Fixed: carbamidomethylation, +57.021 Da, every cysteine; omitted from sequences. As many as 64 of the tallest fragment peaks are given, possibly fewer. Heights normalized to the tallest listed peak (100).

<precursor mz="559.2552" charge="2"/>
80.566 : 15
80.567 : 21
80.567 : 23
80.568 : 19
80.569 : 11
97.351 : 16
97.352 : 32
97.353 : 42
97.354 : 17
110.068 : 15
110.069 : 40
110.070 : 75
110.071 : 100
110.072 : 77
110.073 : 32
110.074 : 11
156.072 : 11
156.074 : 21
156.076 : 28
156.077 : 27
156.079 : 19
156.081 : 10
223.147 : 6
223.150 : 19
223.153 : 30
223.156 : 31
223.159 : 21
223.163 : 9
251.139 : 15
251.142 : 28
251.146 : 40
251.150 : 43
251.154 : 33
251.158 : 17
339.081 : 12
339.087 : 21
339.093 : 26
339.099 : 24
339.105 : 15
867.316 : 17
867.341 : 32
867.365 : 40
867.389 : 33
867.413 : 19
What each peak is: {"H immonium": 110.071, "y1": 156.077, "a2": 223.156, "b2": 251.150, "y8": 867.365}
Peptide call: HIHGEGGHHH (tentative, 60%)

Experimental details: The sample under study is from Pseudomonas putida KT2440. Sample conditions: strain: PaW85 (KT2440 isogenic); material: whole cells; genotype: rluA deletion; medium: M9 glucose + casamino acids; time: mid-log phase. Proteolytic enzyme: trypsin. What were the spectra measured on? LTQ Orbitrap XL.